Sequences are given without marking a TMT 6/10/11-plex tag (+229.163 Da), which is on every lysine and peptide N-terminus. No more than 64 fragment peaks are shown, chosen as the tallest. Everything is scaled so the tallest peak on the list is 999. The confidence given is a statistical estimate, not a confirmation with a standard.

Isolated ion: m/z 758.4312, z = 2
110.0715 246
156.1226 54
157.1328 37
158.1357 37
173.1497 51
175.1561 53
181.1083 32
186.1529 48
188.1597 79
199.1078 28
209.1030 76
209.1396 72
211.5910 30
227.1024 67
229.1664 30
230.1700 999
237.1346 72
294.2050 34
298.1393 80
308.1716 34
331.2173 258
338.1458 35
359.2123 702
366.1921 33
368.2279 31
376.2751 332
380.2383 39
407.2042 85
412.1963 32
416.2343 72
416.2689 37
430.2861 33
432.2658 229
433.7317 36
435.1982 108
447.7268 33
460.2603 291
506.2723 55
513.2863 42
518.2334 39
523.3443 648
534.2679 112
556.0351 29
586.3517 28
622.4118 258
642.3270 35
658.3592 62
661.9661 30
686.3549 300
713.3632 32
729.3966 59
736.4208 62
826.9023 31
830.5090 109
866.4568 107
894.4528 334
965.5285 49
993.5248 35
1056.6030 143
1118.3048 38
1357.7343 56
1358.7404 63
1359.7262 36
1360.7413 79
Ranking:
- ETPEAHVFK (0.99)
Molecular formula: C64[13C]8H112N14[15N]2O19
Calculated mass: 1514.8499 Da
Error: -1.3 ppm
Explained intensity: 79%
Backbone bonds with an ion: 7 of 8
Peak assignments: y1+ at 376.28, y2+ at 523.34, y3+ at 622.41, y4++ at 380.24, y5+ at 830.51, y7+ at 1056.60, b1+ at 359.21, b2+ at 460.26, b4+ at 686.35, b6+ at 894.45, b6++ at 447.73, b7+ at 993.52, a1+ at 331.22, a2+ at 432.27, a4+ at 658.36, a6+ at 866.46, a7+ at 965.53, int(AH-CO) at 181.11, int(TP) at 199.11, int(AH) at 209.10, int(HV-CO) at 209.14, int(PE) at 227.10, int(HV) at 237.13, int(PEA) at 298.14, int(AHV) at 308.17, int(EAH) at 338.15, int(PEAH) at 435.20, int(PEAHV) at 534.27, imm H at 110.07, intact tag at 230.17

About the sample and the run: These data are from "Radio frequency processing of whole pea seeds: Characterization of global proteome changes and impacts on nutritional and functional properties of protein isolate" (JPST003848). Taxon: Lathyrus oleraceus subsp. oleraceus. Yellow pea seeds were treated with radio frequency processing and the protein isolate was analysed by TMT-labelled global proteomics. Runs are fractions of two TMT plexes; the mixed conditions are labelled within each run. Sample conditions: material: seed protein isolate. Proteolytic enzyme: trypsin. MS2 spectra: HCD, acquired on Q Exactive.